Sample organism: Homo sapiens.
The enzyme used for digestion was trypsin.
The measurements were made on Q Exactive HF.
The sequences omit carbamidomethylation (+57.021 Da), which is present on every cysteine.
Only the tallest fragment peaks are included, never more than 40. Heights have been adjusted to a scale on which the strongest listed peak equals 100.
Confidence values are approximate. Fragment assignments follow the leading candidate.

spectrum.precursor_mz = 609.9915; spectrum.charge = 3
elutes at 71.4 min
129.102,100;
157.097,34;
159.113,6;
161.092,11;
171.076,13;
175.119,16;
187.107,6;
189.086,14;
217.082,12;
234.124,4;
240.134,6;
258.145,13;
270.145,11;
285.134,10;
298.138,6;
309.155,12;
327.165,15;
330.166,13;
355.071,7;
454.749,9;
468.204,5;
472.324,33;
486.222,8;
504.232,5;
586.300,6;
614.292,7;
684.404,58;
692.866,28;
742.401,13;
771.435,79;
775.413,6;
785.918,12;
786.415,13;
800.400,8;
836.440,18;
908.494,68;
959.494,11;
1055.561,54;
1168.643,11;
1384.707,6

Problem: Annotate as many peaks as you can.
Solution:
a2 129.102
b2 157.097
int. SV-CO 159.113
int. TS-CO 161.092
int. TS-H2O 171.076
y1 175.119
int. SV 187.107
int. TS 189.086
int. SQ(deam) 217.082
b3-H2O 240.134
b3 258.145
int. FH 285.134
b4-H2O 327.165
int. SQ(deam)I 330.166
y8++ 454.749
y4 472.324
y6 684.404
y12++ 692.866
y13++ 742.401
y7 771.435
y14++ 785.918
y14++ iso1 786.415
y15++ 836.440
y8 908.494
y9 1055.561
y10 1168.643
y12 1384.707

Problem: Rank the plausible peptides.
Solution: {"GVTSVSQ(deam)IFHSPDLAIR": "high"}

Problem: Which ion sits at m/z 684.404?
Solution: The peak at m/z 684.404 belongs to y6, i.e. the last 6 residues (PDLAIR), charge 1+.

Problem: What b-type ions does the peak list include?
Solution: b2 and b3.